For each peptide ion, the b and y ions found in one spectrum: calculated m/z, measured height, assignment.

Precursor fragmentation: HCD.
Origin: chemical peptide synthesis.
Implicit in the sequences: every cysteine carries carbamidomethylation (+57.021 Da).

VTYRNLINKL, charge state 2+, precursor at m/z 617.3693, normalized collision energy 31
132.102[54] = y1
201.123[96] = b2
260.197[351] = y2
374.240[182] = y3
520.288[61] = b4
551.822[38] = b9(2+)
567.835[43] = y9(2+)
634.331[143] = b5
747.415[435] = b6
860.499[999] = b7
974.542[896] = b8
1033.615[102] = y8

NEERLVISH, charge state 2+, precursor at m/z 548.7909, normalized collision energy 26
156.077[999] = y1
243.109[745] = y2
244.093[40] = b2
356.193[204] = y3
362.727[23] = y6(2+)
371.198[19] = b6(2+)
373.135[18] = b3
427.248[243] = y7(2+)
427.740[101] = b7(2+)
455.261[35] = y4
471.256[25] = b8(2+)
491.769[37] = y8(2+)
529.237[38] = b4
568.345[30] = y5
642.321[47] = b5
724.446[23] = y6
741.389[291] = b6
853.489[68] = y7
854.473[763] = b7
941.505[795] = b8
982.532[11] = y8

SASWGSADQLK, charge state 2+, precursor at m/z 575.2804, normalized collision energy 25
147.113[41] = y1
159.076[230] = b2
246.108[165] = b3
260.197[29] = y2
331.179[1] = y6(2+)
388.255[29] = y3
432.188[27] = b4
452.730[134] = y8(2+)
489.209[19] = b5
496.246[234] = y9(2+)
503.282[47] = y4
531.764[16] = y10(2+)
574.320[83] = y5
576.241[5] = b6
647.278[3] = b7
661.352[170] = y6
718.373[999] = y7
762.305[4] = b8
890.364[4] = b9
904.452[220] = y8
991.484[202] = y9
1003.448[6] = b10
1062.521[3] = y10

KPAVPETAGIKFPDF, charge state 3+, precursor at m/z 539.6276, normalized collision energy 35
166.086[999] = y1
226.155[95] = b2
247.160[42] = b5(2+)
281.113[89] = y2
297.192[56] = b3
311.682[35] = b6(2+)
327.168[10] = y5(2+)
362.205[55] = b7(2+)
378.166[413] = y3
383.710[26] = y6(2+)
396.261[826] = b4
397.724[15] = b8(2+)
426.235[37] = b9(2+)
447.740[3] = y8(2+)
482.777[9] = b10(2+)
493.313[49] = b5
525.234[231] = y4
546.824[11] = b11(2+)
620.358[89] = b12(2+)
622.356[309] = b6
653.329[197] = y5
668.885[24] = b13(2+)
723.404[197] = b7
726.398[60] = b14(2+)
766.413[46] = y6
794.441[31] = b8
823.435[175] = y7
851.462[71] = b9
894.472[42] = y8
964.546[61] = b10
995.520[16] = y9
1092.641[14] = b11

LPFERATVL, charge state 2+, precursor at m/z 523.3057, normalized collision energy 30
132.102[97] = y1
211.144[67] = b2
231.170[48] = y2
332.218[2] = y3
357.700[4] = b6(2+)
358.213[8] = b3
403.255[1] = y4
408.224[57] = b7(2+)
418.237[9] = y7(2+)
457.758[93] = b8(2+)
466.764[999] = y8(2+)
487.255[4] = b4
559.356[26] = y5
643.356[6] = b5
688.399[89] = y6
714.393[8] = b6
815.441[59] = b7
835.467[303] = y7
914.509[50] = b8
932.520[188] = y8

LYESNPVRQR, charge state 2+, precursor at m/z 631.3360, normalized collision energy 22
175.119[275] = y1
277.155[259] = b2
385.225[138] = y6(2+)
406.197[116] = b3
428.741[999] = y7(2+)
493.262[135] = y8(2+)
1087.553[241] = b9